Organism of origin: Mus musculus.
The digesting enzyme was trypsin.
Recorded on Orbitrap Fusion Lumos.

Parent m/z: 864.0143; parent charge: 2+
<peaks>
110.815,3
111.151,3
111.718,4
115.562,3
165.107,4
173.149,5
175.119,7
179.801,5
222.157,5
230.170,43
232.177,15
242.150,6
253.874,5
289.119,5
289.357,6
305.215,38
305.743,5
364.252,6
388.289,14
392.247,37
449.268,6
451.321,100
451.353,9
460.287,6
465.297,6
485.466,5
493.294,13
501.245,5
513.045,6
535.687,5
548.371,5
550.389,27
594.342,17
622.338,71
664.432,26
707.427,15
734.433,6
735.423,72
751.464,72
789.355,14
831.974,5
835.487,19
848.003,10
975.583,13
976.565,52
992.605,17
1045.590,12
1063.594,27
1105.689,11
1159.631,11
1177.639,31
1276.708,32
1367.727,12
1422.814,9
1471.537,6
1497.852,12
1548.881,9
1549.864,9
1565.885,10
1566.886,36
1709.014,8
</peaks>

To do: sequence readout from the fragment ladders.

Precursor neutral mass is 1726.014 Da (m/z 864.0143, charge state 2+).

y ladder as read from the C-terminus, with water plus a proton (19.018) as the base:
y1 451.321: +432.303 = K(+304.21)
y2 550.389: +99.068 = V
y3 664.432: +114.043 = N
y4 751.464: +87.032 = S
y6 992.605: +241.141 = a gap that may be L/I + Q (this step gives no order)
y7 1105.689: +113.084 = L/I
Beyond the last y ion, up to the whole peptide (MH+): 621.33 = a gap that may be M + W, after taking off the terminal +304.21 (this step gives no order)

Start at 1.007 (a proton) and follow the b series from the N-terminus:
b1 392.247: +391.240 = S with the terminal +304.21
b2 493.294: +101.047 = T
b3 622.338: +129.044 = E
b4 735.423: +113.085 = L/I
b6 976.565: +241.142 = a gap that may be L/I + Q (this step gives no order)
b7 1063.594: +87.029 = S
b8 1177.639: +114.045 = N
b9 1276.708: +99.069 = V
Step from the final b ion to the whole peptide (MH+ - H2O): 432.30 = K(+304.21)

Combined: [TMTpro]-STEL(241.142 Da)SNVK[TMTpro]. These steps give only the mass of each gap. I and L are not distinguished.

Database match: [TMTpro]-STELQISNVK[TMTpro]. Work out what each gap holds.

241.142 = QI (calculated 241.143)
The peptide's calculated mass is 1726.012 Da.

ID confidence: 99%
Assigned peaks: 242.15 is int LQ; 305.22 is cleaved tag; 364.25 is a1; 392.25 is b1; 451.32 is y1; 465.30 is a2; 493.29 is b2; 550.39 is y2; 594.34 is a3; 622.34 is b3; 664.43 is y3; 707.43 is a4; 734.43 is y4-NH3; 735.42 is b4; 751.46 is y4; 975.58 is y6-NH3; 976.57 is b6; 992.61 is y6; 1045.59 is b7-H2O; 1063.59 is b7; 1105.69 is y7; 1159.63 is b8-H2O; 1177.64 is b8; 1276.71 is b9